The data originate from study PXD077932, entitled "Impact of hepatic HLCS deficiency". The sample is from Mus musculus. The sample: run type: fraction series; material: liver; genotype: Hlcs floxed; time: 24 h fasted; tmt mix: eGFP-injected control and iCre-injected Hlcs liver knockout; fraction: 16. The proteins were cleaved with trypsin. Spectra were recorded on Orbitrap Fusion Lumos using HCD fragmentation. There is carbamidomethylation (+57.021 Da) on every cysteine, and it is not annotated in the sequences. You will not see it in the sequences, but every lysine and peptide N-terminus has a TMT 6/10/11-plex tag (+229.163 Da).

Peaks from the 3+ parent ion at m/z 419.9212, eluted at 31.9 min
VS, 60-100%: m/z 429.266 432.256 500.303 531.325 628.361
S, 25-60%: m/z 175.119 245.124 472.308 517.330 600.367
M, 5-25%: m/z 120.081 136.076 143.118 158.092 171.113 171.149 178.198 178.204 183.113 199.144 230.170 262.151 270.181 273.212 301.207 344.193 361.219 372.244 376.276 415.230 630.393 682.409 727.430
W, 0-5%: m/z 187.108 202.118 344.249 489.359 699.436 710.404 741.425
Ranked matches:
1) AAGAQVVAVSR: 99%
Modifications: only the fixed ones | Chemical formula: C51[13C]4H97N16[15N]O16 | Calculated mass: 1256.7404 Da | Backbone bonds with an ion: 10 of 10 | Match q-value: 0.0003 | From protein: L-xylulose reductase (Dcxr, Q91X52) | Location: 29-39
Peak labels: int(VA-CO) (143.118), y1-NH3 (158.092), int(VA) (171.113), int(VV-CO) (171.149), y1 (175.119), int(VS) (187.108), int(VV) (199.144), intact tag (230.170), y2-NH3 (245.124), y2 (262.151), int(VVA) (270.181), a1 (273.212), b1 (301.207), y3-NH3 (344.193), a2 (344.249), y3 (361.219), b2 (372.244), y4-NH3 (415.230), b3 (429.266), y4 (432.256), a4 (472.308), b4 (500.303), y5 (531.325), a5 (600.367), b5 (628.361), y6 (630.393), a6 (699.436), b6-NH3 (710.404), b6 (727.430), y7-NH3 (741.425)